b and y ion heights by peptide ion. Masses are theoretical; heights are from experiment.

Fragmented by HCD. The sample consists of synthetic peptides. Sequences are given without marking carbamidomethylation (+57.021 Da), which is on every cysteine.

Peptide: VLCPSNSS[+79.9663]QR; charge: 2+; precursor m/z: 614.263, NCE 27
175.119 4 y1
213.160 20 b2
303.178 7 y2
373.190 44 b3
428.171 11 y7(2+)
470.176 2 y3
508.187 67 y8(2+)
557.208 2 y4
564.729 7 y9(2+)
671.251 2 y5
758.350 12 b7
855.336 100 y7
1015.366 17 y8

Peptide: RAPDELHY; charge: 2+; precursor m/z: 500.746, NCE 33
182.081 5 y1
228.146 2 b2
319.140 34 y2
410.209 20 b7(2+)
432.224 4 y3
440.225 26 b4
561.267 2 y4
569.268 82 b5
682.352 100 b6
773.346 2 y6
819.411 3 b7

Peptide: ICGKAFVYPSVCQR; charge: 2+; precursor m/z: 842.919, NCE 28
175.119 8 y1
274.122 33 b2
331.143 9 b3
459.238 13 b4
463.208 7 y3
530.276 29 b5
677.344 20 b6
677.850 10 y11(2+)
706.361 20 y12(2+)
746.361 83 y6
776.412 34 b7
786.377 32 y13(2+)
909.425 100 y7
939.476 28 b8
1008.493 52 y8
1155.562 61 y9
1226.599 67 y10
1411.715 21 y12

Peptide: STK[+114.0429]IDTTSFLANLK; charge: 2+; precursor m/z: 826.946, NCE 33
147.113 9 y1
189.087 5 b2
260.197 8 y2
374.240 20 y3
431.225 47 b3
445.277 24 y4
544.309 13 b4
558.361 14 y5
659.336 3 b5
705.429 10 y6
732.906 13 y12(2+)
760.384 4 b6
783.430 2 y13(2+)
792.461 15 y7
893.509 23 y8
994.557 26 y9
1109.584 100 y10
1222.668 60 y11

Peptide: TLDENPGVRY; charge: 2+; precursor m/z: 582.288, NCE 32
182.081 1 y1
215.139 25 b2
296.166 4 y5(2+)
330.166 16 b3
338.182 7 y2
437.251 2 y3
459.209 4 b4
494.272 7 y4
591.325 82 y5
705.368 31 y6
834.410 29 y7
949.437 100 y8
1062.521 3 y9

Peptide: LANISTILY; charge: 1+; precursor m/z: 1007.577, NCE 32
185.128 9 b2
295.165 8 y2
299.171 100 b3
412.255 60 b4
499.287 9 b5
600.335 25 b6
713.419 18 b7
826.503 4 b8

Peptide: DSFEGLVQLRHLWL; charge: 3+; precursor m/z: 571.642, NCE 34
132.102 100 y1
203.066 67 b2
318.181 68 y2
431.265 12 y3
532.822 42 y8(2+)
568.324 9 y4
617.875 91 y10(2+)
682.396 83 y11(2+)
724.425 32 y5
755.930 47 y12(2+)
837.509 46 y6
965.568 85 y7
1064.636 36 y8
1234.742 23 y10

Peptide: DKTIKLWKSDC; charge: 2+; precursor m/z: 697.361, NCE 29
179.048 100 y1
244.129 70 b2
294.075 31 y2
345.177 53 b3
381.107 28 y3
458.261 35 b4
468.734 12 y7(2+)
507.311 11 b8(2+)
509.202 74 y4
525.276 3 y8(2+)
550.827 21 b9(2+)
575.800 35 y9(2+)
586.356 21 b5
608.340 82 b10(2+)
639.847 68 y10(2+)
695.282 79 y5
699.440 40 b6
808.366 65 y6
885.519 29 b7
936.461 81 y7
1013.614 16 b8
1049.545 35 y8
1100.646 7 b9
1150.593 42 y9
1215.673 10 b10

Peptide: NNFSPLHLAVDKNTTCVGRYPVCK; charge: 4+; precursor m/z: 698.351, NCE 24
136.075 2 immonium Y
147.113 5 y1
229.093 44 b2
307.143 5 y2
376.162 23 b3
463.194 7 b4
528.266 9 y13(3+)
623.310 2 y16(3+)
661.005 2 y17(3+)
666.328 5 y5
670.826 5 y11(2+)
706.691 9 y18(3+)
727.848 9 y12(2+)
776.737 67 y20(3+)
791.895 5 y13(2+)
805.747 100 y21(3+)
854.770 93 y22(3+)
882.097 5 b23(3+)
892.784 5 y23(3+)
898.943 2 y15(2+)
934.461 12 y16(2+)
991.003 5 y17(2+)

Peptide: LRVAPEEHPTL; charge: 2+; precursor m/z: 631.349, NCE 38
132.102 1 y1
233.150 25 y2
270.192 6 b2
330.202 34 y3
369.261 3 b3
440.298 9 b4
466.751 21 b8(2+)
467.261 7 y4
515.277 2 b9(2+)
537.351 1 b5
565.801 3 b10(2+)
574.807 2 y10(2+)
666.393 29 b6
795.436 100 b7
822.399 3 y7
932.495 47 b8

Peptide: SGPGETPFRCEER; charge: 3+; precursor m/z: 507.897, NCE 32
145.061 6 b2
175.119 6 y1
304.162 9 y2
497.232 12 y7(2+)
547.756 22 y8(2+)
612.277 16 y9(2+)
640.788 100 y10(2+)
689.314 34 y11(2+)
717.825 7 y12(2+)

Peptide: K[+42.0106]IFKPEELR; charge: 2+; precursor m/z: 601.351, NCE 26
175.119 12 y1
284.197 55 b2
288.203 61 y2
386.222 1 y6(2+)
417.246 9 y3
431.265 21 b3
457.753 1 b7(2+)
459.756 11 y7(2+)
516.298 10 y8(2+)
546.288 2 y4
559.360 7 b4
643.341 100 y5
656.413 1 b5
771.436 29 y6
785.456 5 b6
914.498 41 b7
918.504 99 y7
1027.582 7 b8
1031.588 8 y8